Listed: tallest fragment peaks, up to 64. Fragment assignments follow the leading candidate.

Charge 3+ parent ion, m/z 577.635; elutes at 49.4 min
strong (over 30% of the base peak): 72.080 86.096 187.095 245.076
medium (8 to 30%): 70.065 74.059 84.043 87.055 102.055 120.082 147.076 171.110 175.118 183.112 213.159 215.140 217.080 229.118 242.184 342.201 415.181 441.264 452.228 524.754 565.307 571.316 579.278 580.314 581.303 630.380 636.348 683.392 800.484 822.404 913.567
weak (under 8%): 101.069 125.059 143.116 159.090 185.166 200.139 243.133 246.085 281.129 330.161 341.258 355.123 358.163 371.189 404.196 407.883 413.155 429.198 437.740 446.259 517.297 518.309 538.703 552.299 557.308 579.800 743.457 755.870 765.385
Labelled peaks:
* 175.118 = y1+
* 452.228 = y3+
* 565.307 = y4+
* 636.348 = y5+
* 765.385 = y6+
* 822.404 = y7+
* 524.754 = y9++
* 581.303 = y10++
* 243.133 = b2+
* 342.201 = b3+
* 683.392 = b6+
* 552.299 = b5-H2O+
* 102.055 = a1+
* 215.140 = a2+
* 371.189 = int. GEAI
* 70.065 = imm P
* 72.080 = imm V
* 84.043 = imm E-H2O
* 86.096 = imm L/I
* 87.055 = imm N
Putative peptide: ELVLDLPEGEAINYR
Certainty: 99%
Other contenders: n/a
PTMs: none
Cleavages seen: 10 of 14
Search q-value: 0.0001
Organism: Methylotuvimicrobium alcaliphilum
Precursor neutral mass: 1729.883 Da

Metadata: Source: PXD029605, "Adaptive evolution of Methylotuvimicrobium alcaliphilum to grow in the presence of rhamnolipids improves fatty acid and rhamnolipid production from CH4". This sample is of Methylotuvimicrobium alcaliphilum 20Z origin. The study asks how a Methylotuvimicrobium alcaliphilum strain adapted by laboratory evolution to tolerate rhamnolipids differs from its parent when grown on methane without rhamnolipids. The wild-type and adapted (DASS) strains were grown in triplicate in Pi medium under methane–air, and cells were harvested at 24 and 48 h for whole-proteome analysis. Proteomic results were combined with metabolite and fatty acid measurements. Recorded for this sample: material: cells; medium: Pi medium with methane. Protease: trypsin. The instrument was 6550 iFunnel Q-TOF LC/MS.